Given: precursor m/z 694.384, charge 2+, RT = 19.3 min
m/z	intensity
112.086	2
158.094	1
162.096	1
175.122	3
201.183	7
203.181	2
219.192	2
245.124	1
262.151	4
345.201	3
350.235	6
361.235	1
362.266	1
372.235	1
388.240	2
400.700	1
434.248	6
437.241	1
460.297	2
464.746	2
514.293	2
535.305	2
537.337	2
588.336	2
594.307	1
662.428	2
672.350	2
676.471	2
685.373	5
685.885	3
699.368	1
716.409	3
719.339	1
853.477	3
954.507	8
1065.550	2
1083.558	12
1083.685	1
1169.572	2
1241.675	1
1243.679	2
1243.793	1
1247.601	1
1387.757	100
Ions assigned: 175.122 y(1) +R, 262.151 y(2) +S, 460.297 y(4) +VV, 588.336 y(5) +Q, 716.409 y(6) +Q, 853.477 y(7) +H, 954.507 y(8) +T, 434.248 b(1) +[iTRAQ8plex]-E, 535.305 b(2) +T, 672.350 b(3) +H, 464.746 b(5)++ +QQ, 158.094 y(1)-NH3, 245.124 y(2)-NH3, 699.368 y(6)-NH3, 685.373 p-H2O++, 1387.757 p, 112.086 Imm-R-NH3
Potential peptides:
#1 [iTRAQ8plex]-ETHQQVVSR (confidence 99%)
Intensity explained: 69%
Backbone bonds with an ion: 7 of 8
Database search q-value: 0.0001
Protein match: Na(+)/H(+) exchange regulatory cofactor NHE-RF1 (NHERF1, O14745)
Position in protein: 70-78
Protein's organism: Homo sapiens
Precursor neutral mass: 1386.753 Da

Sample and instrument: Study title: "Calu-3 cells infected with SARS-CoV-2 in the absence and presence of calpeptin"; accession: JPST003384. In terms of species, the sample is from Homo sapiens. Experimental condition: strain: Calu-3; material: cells. The protein sample was treated with trypsin for digestion. The experiment used TripleTOF 5600 as its mass spectrometer.